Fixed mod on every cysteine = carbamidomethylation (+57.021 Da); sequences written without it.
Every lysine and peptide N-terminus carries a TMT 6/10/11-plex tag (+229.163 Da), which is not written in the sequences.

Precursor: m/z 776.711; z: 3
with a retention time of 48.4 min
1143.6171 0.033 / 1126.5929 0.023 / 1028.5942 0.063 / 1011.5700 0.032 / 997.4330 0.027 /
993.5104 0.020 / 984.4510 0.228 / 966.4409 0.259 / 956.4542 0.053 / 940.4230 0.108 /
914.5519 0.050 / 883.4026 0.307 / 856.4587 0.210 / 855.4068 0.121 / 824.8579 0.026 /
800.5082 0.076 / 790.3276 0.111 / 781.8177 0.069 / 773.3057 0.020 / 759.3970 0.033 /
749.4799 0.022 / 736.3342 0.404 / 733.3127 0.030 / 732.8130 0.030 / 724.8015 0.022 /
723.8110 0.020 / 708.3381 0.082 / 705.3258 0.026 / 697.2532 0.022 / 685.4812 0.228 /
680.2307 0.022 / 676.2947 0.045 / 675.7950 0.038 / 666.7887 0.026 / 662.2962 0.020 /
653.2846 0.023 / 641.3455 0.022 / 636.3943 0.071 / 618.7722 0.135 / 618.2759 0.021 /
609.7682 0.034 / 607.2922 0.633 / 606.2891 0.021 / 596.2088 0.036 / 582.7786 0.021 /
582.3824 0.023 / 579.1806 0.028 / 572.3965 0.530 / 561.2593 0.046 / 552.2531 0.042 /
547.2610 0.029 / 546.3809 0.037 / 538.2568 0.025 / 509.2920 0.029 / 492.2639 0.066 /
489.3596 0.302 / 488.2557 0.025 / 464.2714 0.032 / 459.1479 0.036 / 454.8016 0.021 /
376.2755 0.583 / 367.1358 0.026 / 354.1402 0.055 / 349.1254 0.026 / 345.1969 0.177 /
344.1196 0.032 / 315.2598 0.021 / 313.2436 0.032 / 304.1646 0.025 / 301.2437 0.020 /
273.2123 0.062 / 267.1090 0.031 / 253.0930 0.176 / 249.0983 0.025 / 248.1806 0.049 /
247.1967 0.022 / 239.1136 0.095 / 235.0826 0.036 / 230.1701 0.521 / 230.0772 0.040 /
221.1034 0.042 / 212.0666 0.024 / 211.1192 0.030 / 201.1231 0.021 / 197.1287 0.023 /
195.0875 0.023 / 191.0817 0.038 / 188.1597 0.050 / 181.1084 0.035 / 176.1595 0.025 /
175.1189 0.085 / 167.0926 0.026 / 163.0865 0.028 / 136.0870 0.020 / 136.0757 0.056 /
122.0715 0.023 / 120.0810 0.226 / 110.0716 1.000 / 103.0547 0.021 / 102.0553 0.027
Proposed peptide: DFDEFTHDNNDIM[Oxidation]LK (confidence 99%)
Modifications: oxidation on M13 | Calculated mass: 2327.1146 Da | Matched intensity: 80% | Bonds covered: 14 of 14 | Precursor neutral mass: 2327.111 Da | Order not fixed by the main ion series: none
Annotation:
ion	m/z
imm. E	102.0553
imm. H	110.0716
imm. F	120.0810
TH-CO internal	211.1192
TH-H2O internal	221.1034
DN internal	230.0772
cleaved tag	230.1701
TH internal	239.1136
HD internal	253.0930
DNN internal	344.1196
b1	345.1969
THD internal	354.1402
HDN internal	367.1358
y1	376.2755
DNND internal	459.1479
a2	464.2714
y2	489.3596
b2	492.2639
b7-H2O^2	552.2531
b7^2	561.2593
y3-CH4SO	572.3965
b3	607.2922
b8-H2O^2	609.7682
b8^2	618.7722
y3	636.3943
b9-H2O^2	666.7887
b9^2	675.7950
b9^2 M+1	676.2947
y4-CH4SO	685.4812
a4	708.3381
b10-H2O^2	723.8110
b10^2	732.8130
b10^2 M+1	733.3127
b4	736.3342
y4	749.4799
b11-NH3^2	781.8177
b11^2	790.3276
y5-CH4SO	800.5082
a5	855.4068
b5	883.4026
y6-CH4SO	914.5519
a6	956.4542
b6-H2O	966.4409
b6	984.4510
y7-CH4SO	1028.5942
y8-CH4SO	1143.6171

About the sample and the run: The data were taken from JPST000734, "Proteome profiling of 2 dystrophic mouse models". The origin of the sample is Mus musculus. Sample details: strain: C57BL/6 background; material: tibialis anterior muscle; health: mixed: healthy and Duchenne muscular dystrophy models; time: 16 weeks of age; multiplexed genotypes: wild type, mdx, mdx52 (3 mice each); fraction: IEF fraction 15. Protease used: trypsin. Measured on Q Exactive (HCD).